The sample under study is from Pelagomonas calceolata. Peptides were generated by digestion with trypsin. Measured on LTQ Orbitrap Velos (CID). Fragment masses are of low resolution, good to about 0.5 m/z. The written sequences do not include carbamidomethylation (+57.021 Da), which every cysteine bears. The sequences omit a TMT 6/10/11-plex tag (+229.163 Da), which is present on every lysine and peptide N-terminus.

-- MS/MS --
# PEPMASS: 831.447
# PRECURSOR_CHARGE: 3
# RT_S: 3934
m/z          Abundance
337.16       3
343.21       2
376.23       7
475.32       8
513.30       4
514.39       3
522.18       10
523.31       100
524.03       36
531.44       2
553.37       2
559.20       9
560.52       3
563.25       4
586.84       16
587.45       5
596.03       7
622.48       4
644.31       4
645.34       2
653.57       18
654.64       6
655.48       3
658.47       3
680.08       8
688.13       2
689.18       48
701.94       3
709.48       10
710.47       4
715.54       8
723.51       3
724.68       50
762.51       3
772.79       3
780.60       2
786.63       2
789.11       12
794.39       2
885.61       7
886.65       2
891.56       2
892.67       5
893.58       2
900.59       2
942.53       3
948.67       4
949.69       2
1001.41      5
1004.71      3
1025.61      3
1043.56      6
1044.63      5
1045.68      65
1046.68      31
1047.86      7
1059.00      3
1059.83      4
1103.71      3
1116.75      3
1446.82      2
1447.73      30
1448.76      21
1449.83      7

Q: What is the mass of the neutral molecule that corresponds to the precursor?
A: 2491.319 Da [(m/z − 1.00728) × 3].

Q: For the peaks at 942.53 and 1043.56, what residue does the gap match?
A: A gap of 101.03 fits threonine (T), residue mass 101.05.

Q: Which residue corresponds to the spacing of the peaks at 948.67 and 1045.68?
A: Gap: 97.01 | Match: proline (P) | Residue mass: 97.05

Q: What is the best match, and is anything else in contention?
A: LPDVCAGTFDAAPPAASFVK
Estimated confidence: 0.99
Alternatives: n/a

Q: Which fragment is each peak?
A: 343.21 = b1+ | 376.23 = y1+ | 475.32 = y2+ | 522.18 = b8++ | 523.31 = y8++ | 559.20 = y9++ | 586.84 = b9-H2O++ | 622.48 = y3+ | 644.31 = b10-H2O++ | 653.57 = b10++ | 689.18 = b11++ | 709.48 = y4+ | 710.47 = y4+ M+1 | 724.68 = b12++ | 762.51 = y5-H2O+ | 780.60 = y5+ | 885.61 = b6+ | 886.65 = b6+ M+1 | 892.67 = b16++ | 942.53 = b7+ | 948.67 = y7+ | 949.69 = y7+ M+1 | 1025.61 = b8-H2O+ | 1043.56 = b8+ | 1044.63 = b8+ M+1 | 1045.68 = y8+ | 1046.68 = y8+ M+1 | 1116.75 = y9+ | 1447.73 = b12+ | 1448.76 = b12+ M+1

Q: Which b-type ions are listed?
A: b1, b6, b7, b8, b10, b11, b12 and b16.